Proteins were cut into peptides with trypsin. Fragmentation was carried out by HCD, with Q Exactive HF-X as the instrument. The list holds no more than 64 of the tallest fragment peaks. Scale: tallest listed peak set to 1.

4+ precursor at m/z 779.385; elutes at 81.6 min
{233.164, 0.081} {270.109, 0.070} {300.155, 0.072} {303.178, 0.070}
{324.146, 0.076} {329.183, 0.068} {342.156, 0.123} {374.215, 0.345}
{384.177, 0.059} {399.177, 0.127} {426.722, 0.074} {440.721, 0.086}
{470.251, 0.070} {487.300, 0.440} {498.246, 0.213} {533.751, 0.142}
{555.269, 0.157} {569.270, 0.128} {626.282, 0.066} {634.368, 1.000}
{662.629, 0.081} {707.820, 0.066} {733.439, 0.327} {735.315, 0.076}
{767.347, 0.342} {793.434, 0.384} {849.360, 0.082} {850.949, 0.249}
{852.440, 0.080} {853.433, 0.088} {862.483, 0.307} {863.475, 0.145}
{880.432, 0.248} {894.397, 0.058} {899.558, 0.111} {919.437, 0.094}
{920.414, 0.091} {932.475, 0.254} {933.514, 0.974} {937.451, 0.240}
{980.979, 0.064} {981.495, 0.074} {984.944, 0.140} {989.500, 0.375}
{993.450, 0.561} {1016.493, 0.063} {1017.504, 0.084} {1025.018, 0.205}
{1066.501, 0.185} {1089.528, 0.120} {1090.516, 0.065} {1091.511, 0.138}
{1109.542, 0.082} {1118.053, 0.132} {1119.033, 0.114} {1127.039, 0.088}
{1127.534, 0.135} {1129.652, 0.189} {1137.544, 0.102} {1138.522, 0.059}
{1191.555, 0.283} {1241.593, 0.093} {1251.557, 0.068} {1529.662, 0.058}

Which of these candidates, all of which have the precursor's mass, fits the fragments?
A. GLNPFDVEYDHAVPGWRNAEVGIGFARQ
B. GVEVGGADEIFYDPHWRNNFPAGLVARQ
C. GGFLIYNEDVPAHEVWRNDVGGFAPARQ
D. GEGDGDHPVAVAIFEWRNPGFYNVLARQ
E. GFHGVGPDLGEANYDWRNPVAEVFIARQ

E

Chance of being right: 0.99
Explained peaks: [(270.109, "int(GPD)"), (300.155, "int(LGE)"), (303.178, "y2"), (324.146, "b3-H2O"), (342.156, "b3"), (374.215, "y3"), (384.177, "b8++"), (399.177, "b4"), (440.721, "b9++"), (470.251, "a5"), (487.300, "y4"), (498.246, "b5"), (533.751, "b11++"), (555.269, "b6"), (569.270, "b12++"), (626.282, "b13++"), (634.368, "y5"), (662.629, "b18+++"), (707.820, "b14++"), (733.439, "y6"), (767.347, "b8"), (793.434, "y13++"), (849.360, "b16-H2O++"), (850.949, "y14++"), (852.440, "a9"), (862.483, "y7"), (880.432, "b9"), (919.437, "b10-H2O"), (932.475, "y15++"), (933.514, "y8"), (937.451, "b10"), (980.979, "y16-NH3++"), (984.944, "b18-NH3++"), (989.500, "y16++"), (993.450, "b18++"), (1016.493, "y17-NH3++"), (1025.018, "y17++"), (1066.501, "b11"), (1089.528, "y18++"), (1091.511, "b20++"), (1109.542, "y19-NH3++"), (1118.053, "y19++"), (1127.039, "b21++"), (1127.534, "b21++ iso1"), (1129.652, "y10"), (1137.544, "b12"), (1191.555, "b22++"), (1529.662, "b15")]